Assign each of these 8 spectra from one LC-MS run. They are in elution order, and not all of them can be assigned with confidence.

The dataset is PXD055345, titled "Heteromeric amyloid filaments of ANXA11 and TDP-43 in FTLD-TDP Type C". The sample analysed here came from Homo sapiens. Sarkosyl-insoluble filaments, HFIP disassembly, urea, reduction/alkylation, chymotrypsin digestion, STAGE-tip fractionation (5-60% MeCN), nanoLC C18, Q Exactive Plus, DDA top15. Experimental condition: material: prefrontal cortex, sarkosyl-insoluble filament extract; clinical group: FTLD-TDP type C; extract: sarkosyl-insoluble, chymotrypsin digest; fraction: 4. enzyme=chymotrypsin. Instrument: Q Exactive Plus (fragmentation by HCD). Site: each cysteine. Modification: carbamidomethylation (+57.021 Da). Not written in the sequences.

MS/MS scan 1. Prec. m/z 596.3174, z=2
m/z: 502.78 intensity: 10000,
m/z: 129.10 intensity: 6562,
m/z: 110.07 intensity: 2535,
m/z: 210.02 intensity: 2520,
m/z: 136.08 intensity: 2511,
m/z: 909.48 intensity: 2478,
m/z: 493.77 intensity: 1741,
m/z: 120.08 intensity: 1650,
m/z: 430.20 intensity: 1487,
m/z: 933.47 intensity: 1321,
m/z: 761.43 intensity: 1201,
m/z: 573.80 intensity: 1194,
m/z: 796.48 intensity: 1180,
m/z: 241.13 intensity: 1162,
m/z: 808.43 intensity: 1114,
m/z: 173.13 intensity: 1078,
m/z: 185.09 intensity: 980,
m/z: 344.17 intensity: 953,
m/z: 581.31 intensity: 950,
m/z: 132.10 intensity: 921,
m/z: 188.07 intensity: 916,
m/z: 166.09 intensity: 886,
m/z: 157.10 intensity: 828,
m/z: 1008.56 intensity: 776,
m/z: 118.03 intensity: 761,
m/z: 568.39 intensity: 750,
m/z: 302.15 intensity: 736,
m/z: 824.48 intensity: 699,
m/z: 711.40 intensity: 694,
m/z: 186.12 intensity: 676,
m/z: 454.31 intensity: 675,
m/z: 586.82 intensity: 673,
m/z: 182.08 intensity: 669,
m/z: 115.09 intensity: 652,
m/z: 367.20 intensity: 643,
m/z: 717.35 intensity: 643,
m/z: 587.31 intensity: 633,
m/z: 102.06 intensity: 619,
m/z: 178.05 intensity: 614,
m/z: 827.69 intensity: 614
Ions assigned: b2-NH3 at 241.13; y2-NH3 at 344.17; b4 at 430.20; b9²⁺ at 493.77; b7 at 717.35; y6 at 761.43; y8 at 933.47
Potential peptides: {"TRGDLSSIRW picked at isotope +1": "90%"}
Modifications: none
Chemical formula: C51H83N17O16
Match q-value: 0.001
From protein: Fatty acid synthase (FASN, P49327)
Protein's organism: Homo sapiens
Observed mass: 1190.620 Da (M+1 peak)
Order not shown by the fragments: T1-R2, G3-D4, L5-S7, I8-R9

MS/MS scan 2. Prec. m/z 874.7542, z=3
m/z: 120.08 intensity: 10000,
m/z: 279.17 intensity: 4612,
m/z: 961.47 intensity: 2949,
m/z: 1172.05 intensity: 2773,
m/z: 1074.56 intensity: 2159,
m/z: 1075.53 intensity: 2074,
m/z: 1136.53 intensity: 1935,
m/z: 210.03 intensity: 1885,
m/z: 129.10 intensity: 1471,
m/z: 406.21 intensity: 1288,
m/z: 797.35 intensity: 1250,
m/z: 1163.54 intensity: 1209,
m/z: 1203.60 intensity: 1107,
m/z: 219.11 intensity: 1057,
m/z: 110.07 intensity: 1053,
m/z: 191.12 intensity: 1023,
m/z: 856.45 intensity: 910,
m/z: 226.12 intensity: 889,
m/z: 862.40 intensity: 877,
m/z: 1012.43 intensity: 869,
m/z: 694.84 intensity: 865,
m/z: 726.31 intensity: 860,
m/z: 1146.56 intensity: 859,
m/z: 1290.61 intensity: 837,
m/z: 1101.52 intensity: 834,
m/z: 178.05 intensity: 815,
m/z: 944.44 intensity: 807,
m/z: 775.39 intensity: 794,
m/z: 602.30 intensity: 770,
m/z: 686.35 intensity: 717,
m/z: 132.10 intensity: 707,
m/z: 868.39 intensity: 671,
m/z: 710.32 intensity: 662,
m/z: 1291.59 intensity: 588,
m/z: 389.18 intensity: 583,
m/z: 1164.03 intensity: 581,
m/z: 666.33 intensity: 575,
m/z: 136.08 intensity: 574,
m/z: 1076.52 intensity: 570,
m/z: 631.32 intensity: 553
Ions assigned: imm. H at 110.07; imm. F at 120.08; y1 at 132.10; imm. Y at 136.08; AF-CO internal at 191.12; AF internal at 219.11; PQ internal at 226.12; y2 at 279.17; b3-NH3 at 389.18; b3 at 406.21; b11²⁺ at 602.30; b5 at 631.32; b12²⁺ at 666.33; b13²⁺ at 694.84; b8 at 862.40; b9-NH3 at 944.44; b9 at 961.47; b10 at 1074.56; y10 at 1075.53; b22²⁺ at 1136.53; y11 at 1146.56; b23-NH3²⁺ at 1163.54; b23²⁺ at 1172.05; b11 at 1203.60; y13 at 1290.61
Potential peptides: {"KYNPQSGSVLEQGSASSSQHQAAFL picked at isotope +1": "99%"}
Modifications: none
Chemical formula: C112H173N33O40
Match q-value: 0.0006
From protein: Glycogenin-2 (GYG2, O15488)
Protein's organism: Homo sapiens
Observed mass: 2621.241 Da (M+1 peak)
Order not shown by the fragments: K1-N3, P4-Q5, S6-S8, S16-A22

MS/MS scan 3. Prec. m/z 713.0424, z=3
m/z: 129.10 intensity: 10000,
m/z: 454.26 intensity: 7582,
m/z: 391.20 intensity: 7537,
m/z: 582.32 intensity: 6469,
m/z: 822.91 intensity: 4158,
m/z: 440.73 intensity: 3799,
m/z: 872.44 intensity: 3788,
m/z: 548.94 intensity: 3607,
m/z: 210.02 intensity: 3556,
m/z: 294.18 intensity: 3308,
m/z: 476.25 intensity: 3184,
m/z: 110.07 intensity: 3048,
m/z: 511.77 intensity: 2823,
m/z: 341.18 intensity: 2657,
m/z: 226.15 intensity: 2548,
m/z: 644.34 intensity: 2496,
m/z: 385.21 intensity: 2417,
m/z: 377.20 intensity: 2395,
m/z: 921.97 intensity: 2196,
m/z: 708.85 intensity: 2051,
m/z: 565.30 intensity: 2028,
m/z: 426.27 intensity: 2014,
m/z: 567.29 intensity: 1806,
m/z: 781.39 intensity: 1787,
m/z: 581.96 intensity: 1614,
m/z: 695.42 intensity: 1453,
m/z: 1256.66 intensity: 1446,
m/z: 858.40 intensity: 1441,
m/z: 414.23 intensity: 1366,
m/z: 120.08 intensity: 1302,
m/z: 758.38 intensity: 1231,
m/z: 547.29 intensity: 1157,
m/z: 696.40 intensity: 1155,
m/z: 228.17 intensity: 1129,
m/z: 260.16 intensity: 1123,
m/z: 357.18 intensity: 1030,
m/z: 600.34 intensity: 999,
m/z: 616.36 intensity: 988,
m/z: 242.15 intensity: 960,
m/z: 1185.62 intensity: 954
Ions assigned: imm. H at 110.07; imm. F at 120.08; VK internal at 228.17; VAA internal at 242.15; y2 at 294.18; b7²⁺ at 391.20; b8²⁺ at 440.73; b9²⁺ at 476.25; b10²⁺ at 511.77; b11²⁺ at 547.29; b6 at 644.34; b14²⁺ at 708.85; b15²⁺ at 758.38; b7 at 781.39; b16²⁺ at 822.91; b17²⁺ at 872.44; b18²⁺ at 921.97; y11 at 1185.62; y12 at 1256.66
Potential peptides: {"DSRTALHVAAAEGHVEVVKF picked at isotope +1": "99%"}
Modifications: none
Chemical formula: C94H150N28O29
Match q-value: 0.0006
From protein: Glutaminase kidney isoform, mitochondrial (GLS, O94925)
Protein's organism: Homo sapiens
Observed mass: 2136.105 Da (M+1 peak)
Order not shown by the fragments: D1-L6, E12-H14, K19-F20

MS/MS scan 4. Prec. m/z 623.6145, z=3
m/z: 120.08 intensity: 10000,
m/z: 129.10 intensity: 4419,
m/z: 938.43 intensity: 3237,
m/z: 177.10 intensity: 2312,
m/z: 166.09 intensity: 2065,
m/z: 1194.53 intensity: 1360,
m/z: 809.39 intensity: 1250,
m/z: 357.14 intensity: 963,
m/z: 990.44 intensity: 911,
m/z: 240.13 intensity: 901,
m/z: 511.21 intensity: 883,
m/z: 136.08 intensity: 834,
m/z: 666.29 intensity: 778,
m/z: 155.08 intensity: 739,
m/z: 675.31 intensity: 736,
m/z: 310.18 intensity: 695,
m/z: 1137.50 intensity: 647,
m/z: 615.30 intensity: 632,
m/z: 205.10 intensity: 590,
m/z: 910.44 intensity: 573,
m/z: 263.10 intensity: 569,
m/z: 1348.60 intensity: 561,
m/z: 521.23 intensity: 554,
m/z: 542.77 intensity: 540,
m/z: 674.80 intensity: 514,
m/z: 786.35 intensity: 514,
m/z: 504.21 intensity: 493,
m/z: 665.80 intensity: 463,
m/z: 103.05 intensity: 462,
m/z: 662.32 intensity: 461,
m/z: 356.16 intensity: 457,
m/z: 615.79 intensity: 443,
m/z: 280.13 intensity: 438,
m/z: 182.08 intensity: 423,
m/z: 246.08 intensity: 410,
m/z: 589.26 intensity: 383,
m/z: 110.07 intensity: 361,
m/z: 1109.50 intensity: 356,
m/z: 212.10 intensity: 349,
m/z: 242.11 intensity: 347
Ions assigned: imm. F at 120.08; GP internal at 155.08; y1 at 166.09; a2 at 177.10; b2 at 205.10; GPG internal at 212.10; PGS internal at 242.11; y2-NH3 at 263.10; y2 at 280.13; PGSN internal at 356.16; y5-NH3 at 504.21; y5 at 521.23; b13-NH3²⁺ at 589.26; b15-H2O²⁺ at 665.80; b15-NH3²⁺ at 666.29; b15²⁺ at 674.80; y7 at 675.31; b18-H2O²⁺ at 786.35; b11 at 990.44; a12 at 1109.50; b12 at 1137.50; b13 at 1194.53; b15 at 1348.60
Potential peptides: {"GFGDSR(+28.03)GGGGNFGPGPGSNF": "35%"}
Observed mass: 1867.822 Da

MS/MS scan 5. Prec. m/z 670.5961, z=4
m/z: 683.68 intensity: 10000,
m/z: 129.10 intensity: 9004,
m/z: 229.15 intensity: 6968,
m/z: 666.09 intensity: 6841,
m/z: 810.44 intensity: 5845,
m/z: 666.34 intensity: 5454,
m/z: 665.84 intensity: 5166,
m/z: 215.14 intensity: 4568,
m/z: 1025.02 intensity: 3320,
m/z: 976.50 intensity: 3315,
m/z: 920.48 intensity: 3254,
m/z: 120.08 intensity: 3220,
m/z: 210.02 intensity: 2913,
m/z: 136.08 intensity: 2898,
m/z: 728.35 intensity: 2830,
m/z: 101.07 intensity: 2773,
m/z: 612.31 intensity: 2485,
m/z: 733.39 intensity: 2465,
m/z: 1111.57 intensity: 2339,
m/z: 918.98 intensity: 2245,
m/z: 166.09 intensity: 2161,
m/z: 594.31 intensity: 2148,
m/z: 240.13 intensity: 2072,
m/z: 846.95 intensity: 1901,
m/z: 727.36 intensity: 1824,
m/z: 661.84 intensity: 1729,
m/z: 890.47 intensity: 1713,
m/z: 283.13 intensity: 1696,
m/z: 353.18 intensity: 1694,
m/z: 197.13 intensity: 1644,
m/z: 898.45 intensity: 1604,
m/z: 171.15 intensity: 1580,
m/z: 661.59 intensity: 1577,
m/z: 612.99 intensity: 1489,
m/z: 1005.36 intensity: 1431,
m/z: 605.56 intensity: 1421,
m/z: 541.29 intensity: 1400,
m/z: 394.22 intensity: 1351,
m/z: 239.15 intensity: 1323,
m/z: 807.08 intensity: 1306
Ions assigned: imm. Q at 101.07; imm. F at 120.08; imm. Y at 136.08; y1 at 166.09; a2 at 215.14; b3-H2O at 353.18; y13³⁺ at 541.29; b5-H2O at 612.31; y16³⁺ at 612.99; precursor-H2O⁴⁺ at 665.84; precursor-NH3⁴⁺ at 666.09; precursor-NH3⁴⁺ M+1 at 666.34; y18³⁺ at 683.68; y19³⁺ at 727.36; y11²⁺ at 733.39; y14²⁺ at 846.95; y15²⁺ at 890.47; y16²⁺ at 918.98; y17²⁺ at 976.50; y18²⁺ at 1025.02
Potential peptides: {"ELQKMPN(+0.98)GSAGVKVRYLEEERPF picked at isotope +1": "90%"}
Modifications: deamidation on N7
Chemical formula: C118H188N32O37S
From protein: Heat shock 70 kDa protein 4L (HSPA4L, O95757)
Protein's organism: Homo sapiens
Observed mass: 2678.355 Da (M+1 peak)
Order not shown by the fragments: E1-K4, G11-V12, K13-P22

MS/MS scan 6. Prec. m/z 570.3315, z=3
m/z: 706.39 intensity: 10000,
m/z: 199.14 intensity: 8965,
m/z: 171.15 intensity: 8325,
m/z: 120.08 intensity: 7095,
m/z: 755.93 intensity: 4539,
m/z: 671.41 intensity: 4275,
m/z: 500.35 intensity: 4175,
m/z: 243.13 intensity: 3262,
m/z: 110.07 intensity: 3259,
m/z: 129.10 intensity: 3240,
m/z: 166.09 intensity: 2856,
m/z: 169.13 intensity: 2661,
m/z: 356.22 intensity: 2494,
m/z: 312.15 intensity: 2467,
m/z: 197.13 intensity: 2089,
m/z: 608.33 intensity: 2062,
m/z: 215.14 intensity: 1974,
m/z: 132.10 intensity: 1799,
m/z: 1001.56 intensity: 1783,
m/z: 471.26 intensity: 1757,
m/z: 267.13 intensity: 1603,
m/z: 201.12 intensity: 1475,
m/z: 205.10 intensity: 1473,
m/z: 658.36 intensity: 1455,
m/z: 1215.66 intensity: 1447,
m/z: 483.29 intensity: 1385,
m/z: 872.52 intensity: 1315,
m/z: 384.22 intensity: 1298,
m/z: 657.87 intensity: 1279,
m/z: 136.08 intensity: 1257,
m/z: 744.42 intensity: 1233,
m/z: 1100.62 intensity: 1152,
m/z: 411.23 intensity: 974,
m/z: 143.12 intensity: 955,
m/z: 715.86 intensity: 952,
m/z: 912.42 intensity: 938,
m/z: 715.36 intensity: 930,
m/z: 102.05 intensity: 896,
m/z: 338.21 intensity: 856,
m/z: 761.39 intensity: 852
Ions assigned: imm. E at 102.05; y1 at 132.10; VP-CO internal at 169.13; a2 at 171.15; VP internal at 197.13; b2 at 199.14; PVD internal at 312.15; VPVD internal at 411.23; y12³⁺ at 471.26; b9²⁺ at 483.29; y4 at 500.35; y10²⁺ at 608.33; y11²⁺ at 657.87; y11²⁺ M+1 at 658.36; y12²⁺ at 706.39; y6 at 744.42; y13²⁺ at 755.93; y7 at 872.52; y8 at 1001.56; y9 at 1100.62; y10 at 1215.66
Potential peptides: {"VVVPVDVEKEDVRIL": "99%"}
Modifications: none
Chemical formula: C77H133N19O24
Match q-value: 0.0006
From protein: Protein-tyrosine kinase 2-beta (PTK2B, Q14289)
Protein's organism: Homo sapiens
Observed mass: 1707.973 Da
Order not shown by the fragments: E10-D11, V12-I14

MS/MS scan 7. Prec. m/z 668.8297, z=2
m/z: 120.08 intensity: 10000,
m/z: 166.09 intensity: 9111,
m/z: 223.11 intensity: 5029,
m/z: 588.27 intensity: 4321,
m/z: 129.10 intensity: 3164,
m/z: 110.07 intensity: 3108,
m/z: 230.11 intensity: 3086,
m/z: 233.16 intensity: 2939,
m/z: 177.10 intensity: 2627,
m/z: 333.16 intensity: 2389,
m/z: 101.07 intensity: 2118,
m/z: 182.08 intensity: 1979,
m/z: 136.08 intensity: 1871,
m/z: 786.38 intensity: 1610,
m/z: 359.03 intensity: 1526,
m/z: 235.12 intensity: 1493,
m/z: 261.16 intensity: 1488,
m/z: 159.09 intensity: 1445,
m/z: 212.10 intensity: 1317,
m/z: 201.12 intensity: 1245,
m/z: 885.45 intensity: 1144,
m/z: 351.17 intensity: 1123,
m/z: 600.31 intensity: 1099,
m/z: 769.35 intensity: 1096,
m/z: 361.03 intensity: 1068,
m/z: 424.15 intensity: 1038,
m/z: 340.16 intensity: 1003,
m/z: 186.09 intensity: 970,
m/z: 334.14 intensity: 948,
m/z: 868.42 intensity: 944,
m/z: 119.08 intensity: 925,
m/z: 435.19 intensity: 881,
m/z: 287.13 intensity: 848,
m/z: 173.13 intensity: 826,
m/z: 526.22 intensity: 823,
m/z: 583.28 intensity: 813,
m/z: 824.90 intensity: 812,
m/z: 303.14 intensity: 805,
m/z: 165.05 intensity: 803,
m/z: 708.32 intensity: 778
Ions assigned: imm. Q at 101.07; imm. F at 120.08; y1 at 166.09; VT-CO internal at 173.13; NA internal at 186.09; VT internal at 201.12; PN internal at 212.10; y2 at 223.11; TQ internal at 230.11; a2 at 233.16; b2 at 261.16; TQG internal at 287.13; y3-H2O at 333.16; y3-NH3 at 334.14; GPNA internal at 340.16; y3 at 351.17; y4-NH3 at 435.19; b6-NH3 at 583.28; b6 at 600.31; b8-NH3 at 769.35; b8 at 786.38; b9-NH3 at 868.42; b9 at 885.45
Potential peptides: {"FLGPNAGEVTQGF": "99%"}
Modifications: none
Chemical formula: C61H89N15O19
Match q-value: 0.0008
From protein: Thioredoxin reductase 2, mitochondrial (TXNRD2, Q9NNW7)
Protein's organism: Homo sapiens
Observed mass: 1335.645 Da
Order not shown by the fragments: F1-L2, G3-A6, G7-E8

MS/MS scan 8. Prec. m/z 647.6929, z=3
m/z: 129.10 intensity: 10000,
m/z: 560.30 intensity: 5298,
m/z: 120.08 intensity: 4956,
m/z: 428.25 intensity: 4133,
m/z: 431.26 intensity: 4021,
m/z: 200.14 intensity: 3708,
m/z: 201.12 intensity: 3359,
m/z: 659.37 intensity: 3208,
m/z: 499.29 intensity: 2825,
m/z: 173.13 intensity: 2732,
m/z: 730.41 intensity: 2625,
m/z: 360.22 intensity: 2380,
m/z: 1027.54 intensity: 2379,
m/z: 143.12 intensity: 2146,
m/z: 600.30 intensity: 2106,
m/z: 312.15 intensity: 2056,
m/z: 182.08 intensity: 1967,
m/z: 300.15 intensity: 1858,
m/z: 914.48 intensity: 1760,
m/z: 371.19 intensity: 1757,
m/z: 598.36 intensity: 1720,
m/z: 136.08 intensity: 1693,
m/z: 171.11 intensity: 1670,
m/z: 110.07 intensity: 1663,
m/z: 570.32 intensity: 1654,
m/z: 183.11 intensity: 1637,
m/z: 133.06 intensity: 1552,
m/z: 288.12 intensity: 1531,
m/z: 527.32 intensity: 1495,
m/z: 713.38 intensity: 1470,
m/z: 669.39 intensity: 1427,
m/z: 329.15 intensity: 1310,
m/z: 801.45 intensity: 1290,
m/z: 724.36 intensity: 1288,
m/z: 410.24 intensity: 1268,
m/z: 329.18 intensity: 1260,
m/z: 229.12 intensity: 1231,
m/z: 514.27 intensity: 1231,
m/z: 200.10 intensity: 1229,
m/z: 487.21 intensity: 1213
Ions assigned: y1 at 133.06; AV-CO internal at 143.12; AV internal at 171.11; a2 at 173.13; b2-H2O at 183.11; AQ internal at 200.10; KA internal at 200.14; b2 at 201.12; DL internal at 229.12; SEA internal at 288.12; ADL internal at 300.15; b3-H2O at 312.15; EAQ internal at 329.15; EAK internal at 329.18; y3 at 360.22; ADLA internal at 371.19; IKAD internal at 428.25; y4 at 431.26; b10²⁺ at 514.27; y5 at 560.30; b6 at 600.30; y6 at 659.37; b7 at 713.38; y7 at 730.41; y8 at 801.45; b10 at 1027.54
Potential peptides: {"ISEAQAIKADLAAVEAKVN": "99%"}
Modifications: none
Chemical formula: C84H145N23O29
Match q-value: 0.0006
From protein: Cytoplasmic dynein 1 heavy chain 1 (DYNC1H1, Q14204)
Protein's organism: Homo sapiens
Observed mass: 1940.057 Da
Order not shown by the fragments: I1-S2, E3-A6, K8-D10, K17-V18